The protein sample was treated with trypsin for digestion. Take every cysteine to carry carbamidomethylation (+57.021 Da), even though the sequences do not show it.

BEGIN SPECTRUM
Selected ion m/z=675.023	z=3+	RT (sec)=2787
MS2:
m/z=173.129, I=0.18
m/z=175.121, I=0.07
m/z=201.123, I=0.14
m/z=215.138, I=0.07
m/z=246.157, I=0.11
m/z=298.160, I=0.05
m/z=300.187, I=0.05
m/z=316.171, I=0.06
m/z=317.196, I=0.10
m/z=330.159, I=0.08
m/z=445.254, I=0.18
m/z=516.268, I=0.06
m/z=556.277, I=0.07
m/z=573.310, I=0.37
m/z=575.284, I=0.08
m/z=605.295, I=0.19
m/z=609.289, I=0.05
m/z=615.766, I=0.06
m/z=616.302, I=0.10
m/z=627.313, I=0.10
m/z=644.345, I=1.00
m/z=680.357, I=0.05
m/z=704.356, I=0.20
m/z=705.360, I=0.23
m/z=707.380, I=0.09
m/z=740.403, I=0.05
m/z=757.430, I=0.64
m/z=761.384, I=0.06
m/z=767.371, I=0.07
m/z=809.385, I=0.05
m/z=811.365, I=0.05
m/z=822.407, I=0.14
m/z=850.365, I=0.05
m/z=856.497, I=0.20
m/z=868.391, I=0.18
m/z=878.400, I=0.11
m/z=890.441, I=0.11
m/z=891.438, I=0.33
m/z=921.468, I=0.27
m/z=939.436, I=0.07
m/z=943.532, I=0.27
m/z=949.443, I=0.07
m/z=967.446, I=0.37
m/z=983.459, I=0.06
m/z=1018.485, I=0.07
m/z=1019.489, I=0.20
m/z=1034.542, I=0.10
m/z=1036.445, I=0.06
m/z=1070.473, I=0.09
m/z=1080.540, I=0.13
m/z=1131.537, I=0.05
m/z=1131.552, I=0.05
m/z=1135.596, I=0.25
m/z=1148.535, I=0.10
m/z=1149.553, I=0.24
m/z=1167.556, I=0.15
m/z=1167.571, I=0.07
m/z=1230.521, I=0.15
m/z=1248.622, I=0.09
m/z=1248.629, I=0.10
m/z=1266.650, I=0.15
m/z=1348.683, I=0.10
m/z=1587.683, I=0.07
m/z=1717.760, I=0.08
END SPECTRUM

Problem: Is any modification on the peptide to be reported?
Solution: The answer is no.

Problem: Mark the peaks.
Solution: 173.129 -> internal-LS-CO, 175.121 -> y1, 201.123 -> internal-LS, 246.157 -> y2, 317.196 -> y3, 445.254 -> y4, 556.277 -> y5-NH3, 573.310 -> y5, 575.284 -> b12-H2O++, 627.313 -> y6-NH3, 644.345 -> y6, 740.403 -> y7-NH3, 757.430 -> y7, 811.365 -> b8, 850.365 -> b9-H2O, 856.497 -> y8, 868.391 -> b9, 943.532 -> y9, 949.443 -> b10-H2O, 967.446 -> b10, 1080.540 -> b11, 1149.553 -> b12-H2O, 1167.571 -> b12, 1248.622 -> b13-H2O, 1266.650 -> b13

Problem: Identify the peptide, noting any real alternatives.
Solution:
#1 GTLSDEHAGVISVLAQQAAR	99%

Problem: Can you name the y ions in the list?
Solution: y1, y2, y3, y4, y5, y6, y7, y8 and y9.

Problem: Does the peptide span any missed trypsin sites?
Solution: None were missed.

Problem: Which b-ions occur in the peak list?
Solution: b8, b9, b10, b11, b12 and b13.

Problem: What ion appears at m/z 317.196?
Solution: The signal at m/z 317.196 is annotated y3: the last 3 residues (AAR), charge 1+.